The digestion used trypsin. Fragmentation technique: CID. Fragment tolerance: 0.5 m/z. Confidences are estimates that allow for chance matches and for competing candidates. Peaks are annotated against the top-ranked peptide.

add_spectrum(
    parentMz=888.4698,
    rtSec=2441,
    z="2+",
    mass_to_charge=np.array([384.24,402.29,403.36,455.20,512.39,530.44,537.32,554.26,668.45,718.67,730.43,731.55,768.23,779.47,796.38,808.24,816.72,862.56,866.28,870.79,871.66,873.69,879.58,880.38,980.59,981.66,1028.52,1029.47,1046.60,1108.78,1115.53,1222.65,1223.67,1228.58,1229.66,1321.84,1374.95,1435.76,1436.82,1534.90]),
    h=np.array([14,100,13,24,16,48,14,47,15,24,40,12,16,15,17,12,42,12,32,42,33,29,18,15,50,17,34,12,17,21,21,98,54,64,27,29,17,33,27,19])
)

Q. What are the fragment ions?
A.
  402.29 y(4)
  530.44 y(5) +K
  730.43 y(7) +SI
  980.59 y(9) +SY
  1108.78 y(10) +Q
  1222.65 y(11) +N
  1321.84 y(12) +V
  1435.76 y(13) +N
  718.67 y(13) 2+
  1534.90 y(14) +V
  768.23 y(14) 2+
  816.72 y(15) 2+ +P
  455.20 b(4)
  554.26 b(5) +V
  668.45 b(6) +N
  796.38 b(7) +Q
  1046.60 b(9) +SY
  1374.95 b(12) +SIK
  384.24 y(4)-H2O
  512.39 y(5)-H2O
  537.32 b(5)-NH3
  779.47 b(7)-NH3
  1028.52 b(9)-H2O
  1115.53 b(10)-H2O
  1228.58 b(11)-H2O
  879.58 prec-H2O 2+
  403.36 y(4) 13C
  731.55 y(7) 13C
  981.66 y(9) 13C
  1223.67 y(11) 13C
  1436.82 y(13) 13C

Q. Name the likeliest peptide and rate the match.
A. {"[Carbamidomethyl]-SPVNVNQSYSIKPGTK": "very likely, 85%", "other": "long shot, 15%"}

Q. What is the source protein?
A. Bifunctional autolysin (atl, A0A0H3K7X7), residues 519 to 534.

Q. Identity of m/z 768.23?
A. The peak at m/z 768.23 belongs to y(14) 2+, i.e. the last 14 residues (VNVNQSYSIKPGTK), charge 2+.